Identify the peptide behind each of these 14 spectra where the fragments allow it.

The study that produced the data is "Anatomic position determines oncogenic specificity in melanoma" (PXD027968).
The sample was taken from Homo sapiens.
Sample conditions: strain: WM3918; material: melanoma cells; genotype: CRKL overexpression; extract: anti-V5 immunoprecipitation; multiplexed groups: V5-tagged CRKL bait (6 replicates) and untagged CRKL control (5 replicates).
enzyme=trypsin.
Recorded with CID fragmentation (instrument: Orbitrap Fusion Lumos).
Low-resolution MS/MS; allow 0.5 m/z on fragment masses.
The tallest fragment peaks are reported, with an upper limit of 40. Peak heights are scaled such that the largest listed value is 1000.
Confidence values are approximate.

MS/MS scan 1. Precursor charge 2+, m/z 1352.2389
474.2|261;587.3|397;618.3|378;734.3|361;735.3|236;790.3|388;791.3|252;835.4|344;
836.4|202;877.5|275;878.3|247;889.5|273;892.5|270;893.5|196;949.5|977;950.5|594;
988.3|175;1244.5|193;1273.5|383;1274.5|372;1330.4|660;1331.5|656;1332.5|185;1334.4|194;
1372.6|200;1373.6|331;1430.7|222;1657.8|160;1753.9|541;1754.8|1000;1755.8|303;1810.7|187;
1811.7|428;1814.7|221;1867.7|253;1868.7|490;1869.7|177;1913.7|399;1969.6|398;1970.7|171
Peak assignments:
474.2 b2
587.3 b3
618.3 y3
734.3 b4
790.3 y5
791.3 y5 isotope
835.4 b5
836.4 b5 isotope
877.5 y15 2+
889.5 y6
892.5 b6
893.5 b6 isotope
949.5 b7
950.5 b7 isotope
988.3 y7
1244.5 b10
1273.5 y10
1274.5 y10 isotope
1372.6 b11
1753.9 y15
1810.7 y16
1867.7 y17
Hits:
1. [TMT6plex]-IMLFTGGPPTQGPGMVVGDELK[TMT6plex] isolated at M+1 (0.90)
2. [TMT6plex]-IMLFTGGPPTQ[Deamidated]GPGMVVGDELK[TMT6plex] (0.10)
Calculated monoisotopic mass: 2701.4589 Da
Cleavages seen: 13 of 21
Protein: Protein transport protein Sec23B (SEC23B, Q15437)

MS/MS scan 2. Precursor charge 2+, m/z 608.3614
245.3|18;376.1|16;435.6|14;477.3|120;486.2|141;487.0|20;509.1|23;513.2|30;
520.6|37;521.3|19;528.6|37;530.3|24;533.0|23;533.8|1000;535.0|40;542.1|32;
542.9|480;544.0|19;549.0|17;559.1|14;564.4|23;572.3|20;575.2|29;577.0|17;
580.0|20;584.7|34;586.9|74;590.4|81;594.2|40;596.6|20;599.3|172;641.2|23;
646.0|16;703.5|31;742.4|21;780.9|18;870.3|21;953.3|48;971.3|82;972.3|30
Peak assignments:
513.2 b3
575.2 y5
599.3 parent-H2O 2+
641.2 b4
870.3 b6
953.3 b7-H2O
971.3 b7
972.3 b7 isotope
Hits:
1. [TMT6plex]-ALVQNDTLL (0.70)

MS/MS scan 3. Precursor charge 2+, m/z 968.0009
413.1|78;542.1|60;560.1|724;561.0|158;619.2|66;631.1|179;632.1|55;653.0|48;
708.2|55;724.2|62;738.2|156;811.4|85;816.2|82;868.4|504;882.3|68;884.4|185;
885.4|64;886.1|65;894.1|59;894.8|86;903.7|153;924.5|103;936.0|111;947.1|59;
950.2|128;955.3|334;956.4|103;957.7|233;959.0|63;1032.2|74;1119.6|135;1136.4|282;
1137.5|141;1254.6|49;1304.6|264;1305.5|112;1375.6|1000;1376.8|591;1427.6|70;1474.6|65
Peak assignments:
542.1 y5-H2O
560.1 y5
561.0 y5 isotope
619.2 b3
631.1 y6
632.1 y6 isotope
816.2 y8
959.0 parent-H2O 2+
1032.2 y10
1119.6 b8
1304.6 b10
1305.5 b10 isotope
1375.6 b11
1376.8 b11 isotope
Hits:
1. [TMT6plex]-LYIGNLSENAAPSDLE (0.70)

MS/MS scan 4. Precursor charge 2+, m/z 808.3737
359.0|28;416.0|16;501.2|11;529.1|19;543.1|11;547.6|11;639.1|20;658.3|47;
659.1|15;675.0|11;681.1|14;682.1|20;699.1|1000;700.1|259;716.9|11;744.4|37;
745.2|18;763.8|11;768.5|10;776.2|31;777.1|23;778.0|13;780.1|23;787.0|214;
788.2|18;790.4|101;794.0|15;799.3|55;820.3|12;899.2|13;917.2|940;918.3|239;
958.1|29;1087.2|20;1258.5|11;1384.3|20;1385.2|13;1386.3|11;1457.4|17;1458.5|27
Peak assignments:
359.0 b1
658.3 b4
659.1 b4 isotope
699.1 y7
700.1 y7 isotope
799.3 parent-H2O 2+
917.2 b7
918.3 b7 isotope
958.1 y10
1087.2 y11
Hits:
1. [TMT6plex]-EGIESGDPGTD[Dehydrated]DGR (0.35)
2. [TMT6plex]-EGIESGDPGTDD[Dehydrated]GR (0.35)
3. [TMT6plex]-EGIESGDPGT[Dehydrated]DDGR (0.20)
Protein: Aspartyl/asparaginyl beta-hydroxylase (ASPH, Q12797)

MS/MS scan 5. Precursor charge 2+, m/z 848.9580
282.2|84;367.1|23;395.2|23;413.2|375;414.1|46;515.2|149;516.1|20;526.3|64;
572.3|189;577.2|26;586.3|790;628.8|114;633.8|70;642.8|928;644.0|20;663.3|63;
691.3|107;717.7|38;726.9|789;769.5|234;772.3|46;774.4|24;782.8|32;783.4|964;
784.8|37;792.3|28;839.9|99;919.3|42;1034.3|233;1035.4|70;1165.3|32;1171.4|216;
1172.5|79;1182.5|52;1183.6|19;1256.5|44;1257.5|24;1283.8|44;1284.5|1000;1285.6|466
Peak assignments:
395.2 y4-H2O
413.2 y4
414.1 y4 isotope
515.2 b3
516.1 b3 isotope
526.3 y5
586.3 b8 2+
642.8 b9 2+
663.3 y6
691.3 b10 2+
726.9 b11 2+
772.3 b5
783.4 b12 2+
839.9 parent-H2O 2+
919.3 b6
1034.3 b7
1035.4 b7 isotope
1171.4 b8
1172.5 b8 isotope
1182.5 y10
1183.6 y10 isotope
1256.5 a9
1284.5 b9
1285.6 b9 isotope
Hits:
1. [TMT6plex]-IGDQEFDHLPALL (0.99)
Calculated monoisotopic mass: 1695.9035 Da
Cleavages seen: 9 of 12
Protein: Crk-like protein (CRKL, P46109)

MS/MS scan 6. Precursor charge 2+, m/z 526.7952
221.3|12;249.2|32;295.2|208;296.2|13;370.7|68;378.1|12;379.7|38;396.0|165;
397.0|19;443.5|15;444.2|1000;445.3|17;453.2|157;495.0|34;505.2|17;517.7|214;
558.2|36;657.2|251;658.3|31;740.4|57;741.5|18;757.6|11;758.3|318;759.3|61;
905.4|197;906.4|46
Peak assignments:
295.2 y2
378.1 y3-H2O
396.0 y3
397.0 y3 isotope
495.0 y4
517.7 parent-H2O 2+
558.2 b4
657.2 b5
658.3 b5 isotope
740.4 b6-H2O
741.5 b6-H2O isotope
758.3 b6
759.3 b6 isotope
905.4 b7
906.4 b7 isotope
Hits:
1. [TMT6plex]-GIGTVTFE (0.99)
Calculated monoisotopic mass: 1051.5753 Da
Cleavages seen: 4 of 7
Protein: Heterogeneous nuclear ribonucleoprotein M (HNRNPM, P52272)

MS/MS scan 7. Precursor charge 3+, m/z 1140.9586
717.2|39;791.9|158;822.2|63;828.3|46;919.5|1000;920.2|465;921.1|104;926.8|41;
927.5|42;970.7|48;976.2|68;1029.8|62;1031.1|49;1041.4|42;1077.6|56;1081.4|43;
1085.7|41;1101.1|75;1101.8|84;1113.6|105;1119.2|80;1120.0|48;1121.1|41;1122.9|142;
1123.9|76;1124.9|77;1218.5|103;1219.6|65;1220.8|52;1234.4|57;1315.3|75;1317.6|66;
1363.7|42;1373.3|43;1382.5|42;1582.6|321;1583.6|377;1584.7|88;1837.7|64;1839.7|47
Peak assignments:
717.2 y6
791.9 b14 2+
822.2 y16 2+
919.5 y18 2+
1041.4 y10
1101.8 y22 2+
1113.6 b9-H2O
1218.5 b10
1219.6 b10 isotope
1315.3 b11
1582.6 b14
1583.6 b14 isotope
1837.7 y18
Hits:
1. [TMT6plex]-VSTETSSPLSPPAVPPPPVPVLPGAVPSQTER isolated at M+1 (0.60)

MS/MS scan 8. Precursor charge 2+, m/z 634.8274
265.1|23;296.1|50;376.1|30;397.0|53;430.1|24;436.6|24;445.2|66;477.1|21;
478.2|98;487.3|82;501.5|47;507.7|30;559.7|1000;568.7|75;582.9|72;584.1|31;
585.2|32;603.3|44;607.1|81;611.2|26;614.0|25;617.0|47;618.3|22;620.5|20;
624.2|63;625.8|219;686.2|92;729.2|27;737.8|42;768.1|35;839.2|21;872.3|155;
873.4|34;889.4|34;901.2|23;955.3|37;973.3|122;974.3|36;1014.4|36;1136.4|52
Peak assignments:
296.1 y2
397.0 y3
430.1 b2
625.8 parent-H2O 2+
686.2 b6
768.1 y7
839.2 y8
872.3 b7
873.4 b7 isotope
955.3 b8-H2O
973.3 b8
974.3 b8 isotope
1136.4 b9
Hits:
1. [TMT6plex]-TVAGGAWTYN (0.99)
Calculated monoisotopic mass: 1267.6400 Da
Cleavages seen: 6 of 9
Protein: Large ribosomal subunit protein eL43 (RPL37A, P61513)

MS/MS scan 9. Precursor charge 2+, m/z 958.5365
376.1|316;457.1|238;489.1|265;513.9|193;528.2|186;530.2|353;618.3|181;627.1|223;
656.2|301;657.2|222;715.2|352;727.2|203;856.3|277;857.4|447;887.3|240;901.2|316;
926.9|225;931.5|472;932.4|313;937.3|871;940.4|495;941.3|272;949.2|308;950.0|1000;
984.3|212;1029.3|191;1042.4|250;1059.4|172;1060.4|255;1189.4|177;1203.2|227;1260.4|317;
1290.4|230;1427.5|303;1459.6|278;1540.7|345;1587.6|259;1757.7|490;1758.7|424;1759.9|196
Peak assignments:
376.1 y1
457.1 b2
489.1 y2
528.2 b3
618.3 y3
656.2 b4
727.2 b5
856.3 b6
931.5 y6
932.4 y6 isotope
949.2 parent-H2O 2+
1042.4 b8 or y7-H2O
1060.4 y7
1189.4 y8
1260.4 y9
1427.5 b11
1459.6 y11
1540.7 b12
1587.6 y12
Hits:
1. [TMT6plex]-VQAQAEQ[Deamidated]GQQELK[TMT6plex] (0.25)
2. [TMT6plex]-VQAQAEQGQQELK[TMT6plex] isolated at M+1 (0.25)
3. [TMT6plex]-VQAQAEQGQQ[Deamidated]ELK[TMT6plex] (0.25)
4. [TMT6plex]-VQAQAEQGQ[Deamidated]QELK[TMT6plex] (0.10)
Protein: Kinesin-like protein KIFC1 (KIFC1, Q9BW19)

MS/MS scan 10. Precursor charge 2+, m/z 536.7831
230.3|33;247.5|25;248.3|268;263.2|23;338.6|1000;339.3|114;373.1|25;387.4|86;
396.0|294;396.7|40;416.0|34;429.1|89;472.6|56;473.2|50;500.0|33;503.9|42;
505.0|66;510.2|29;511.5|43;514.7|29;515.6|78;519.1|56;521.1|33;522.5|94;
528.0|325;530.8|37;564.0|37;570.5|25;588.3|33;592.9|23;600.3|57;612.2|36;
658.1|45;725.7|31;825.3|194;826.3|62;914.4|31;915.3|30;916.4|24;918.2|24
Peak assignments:
473.2 b3
528.0 parent-H2O 2+
600.3 y5
Hits:
1. [TMT6plex]-GEGQPEAR (0.40)

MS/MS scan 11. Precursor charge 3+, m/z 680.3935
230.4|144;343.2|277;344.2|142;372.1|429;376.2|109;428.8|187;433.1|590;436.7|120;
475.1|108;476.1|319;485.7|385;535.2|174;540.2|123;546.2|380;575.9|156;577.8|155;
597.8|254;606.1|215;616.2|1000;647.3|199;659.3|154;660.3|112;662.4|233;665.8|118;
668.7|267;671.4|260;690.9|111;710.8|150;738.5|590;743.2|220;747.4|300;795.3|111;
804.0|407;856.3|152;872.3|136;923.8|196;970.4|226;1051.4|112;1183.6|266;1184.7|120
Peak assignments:
372.1 b4 2+
376.2 y1
428.8 b5 2+
433.1 y2
485.7 y7 2+ or b6 2+
535.2 y8 2+ or b7 2+
546.2 y3
606.1 b3
647.3 b9 2+
659.3 y4
690.9 b10 2+
738.5 b11-H2O 2+
743.2 b4
747.4 b11 2+
795.3 b12-NH3 2+ or b12-H2O 2+
804.0 b12 2+
856.3 b5
970.4 y7 or b6
1051.4 b7-H2O
1183.6 y9
1184.7 y9 isotope
Hits:
1. [TMT6plex]-DFNHINVE[Dehydrated]LSLLGK[TMT6plex] (0.45)

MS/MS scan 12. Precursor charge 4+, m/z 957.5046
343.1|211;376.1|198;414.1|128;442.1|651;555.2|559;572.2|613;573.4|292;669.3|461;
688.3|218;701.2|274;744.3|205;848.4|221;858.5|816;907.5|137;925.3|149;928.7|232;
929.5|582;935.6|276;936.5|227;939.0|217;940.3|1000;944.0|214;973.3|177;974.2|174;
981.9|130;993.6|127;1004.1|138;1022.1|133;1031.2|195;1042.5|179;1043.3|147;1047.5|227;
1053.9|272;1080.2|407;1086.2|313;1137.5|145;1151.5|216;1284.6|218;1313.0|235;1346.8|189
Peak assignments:
376.1 y1
555.2 y3-NH3
572.2 y3
688.3 b5
701.2 y4
848.4 y5
935.6 y6
973.3 b8
1042.5 a9
1047.5 y25 3+
Hits:
1. [TMT6plex]-GSVSQPSTPS[Phospho]PPK[TMT6plex]PTGIFQTSANSSFEPVK[TMT6plex] (0.45)
2. [TMT6plex]-GSVSQPSTPSPPK[TMT6plex]PTGIFQTS[Phospho]ANSSFEPVK[TMT6plex] (0.10)
3. [TMT6plex]-GSVSQPS[Phospho]TPSPPK[TMT6plex]PTGIFQTSANSSFEPVK[TMT6plex] (0.05)
4. [TMT6plex]-GSVSQPST[Phospho]PSPPK[TMT6plex]PTGIFQTSANSSFEPVK[TMT6plex] (0.05)

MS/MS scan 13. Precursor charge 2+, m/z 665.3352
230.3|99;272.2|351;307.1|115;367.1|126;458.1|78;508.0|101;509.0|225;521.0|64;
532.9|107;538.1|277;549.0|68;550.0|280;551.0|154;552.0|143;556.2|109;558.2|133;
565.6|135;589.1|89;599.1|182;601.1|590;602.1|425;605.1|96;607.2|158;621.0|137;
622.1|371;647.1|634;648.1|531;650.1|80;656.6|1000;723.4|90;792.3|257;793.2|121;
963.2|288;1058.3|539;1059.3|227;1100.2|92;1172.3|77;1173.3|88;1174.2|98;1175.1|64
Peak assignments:
272.2 y2
367.1 b1
458.1 y4
521.0 b3-NH3
538.1 b3
589.1 b4-H2O
607.2 b4
656.6 parent-H2O 2+
723.4 y6
792.3 y7
793.2 y7 isotope
963.2 y9
1058.3 b8
1059.3 b8 isotope
Hits:
1. [TMT6plex]-HGNS[Dehydrated]HQGEPR (0.90)
Calculated monoisotopic mass: 1328.6537 Da
Cleavages seen: 5 of 9
Protein: Keratin, type I cytoskeletal 10 (KRT10, P13645)

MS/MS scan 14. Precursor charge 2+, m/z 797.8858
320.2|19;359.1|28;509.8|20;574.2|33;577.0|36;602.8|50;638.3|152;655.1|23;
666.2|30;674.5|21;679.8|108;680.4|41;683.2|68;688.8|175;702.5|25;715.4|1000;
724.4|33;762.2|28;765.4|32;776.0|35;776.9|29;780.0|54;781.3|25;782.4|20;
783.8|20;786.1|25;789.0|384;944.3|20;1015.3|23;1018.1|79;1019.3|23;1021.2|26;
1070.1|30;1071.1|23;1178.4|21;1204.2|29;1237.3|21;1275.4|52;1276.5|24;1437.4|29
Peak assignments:
577.0 y6
789.0 parent-H2O 2+
1018.1 b8
1019.3 b8 isotope
1204.2 b10
1275.4 b11
1276.5 b11 isotope
Hits:
1. [TMT6plex]-GETTTEAVDAATAE (0.60)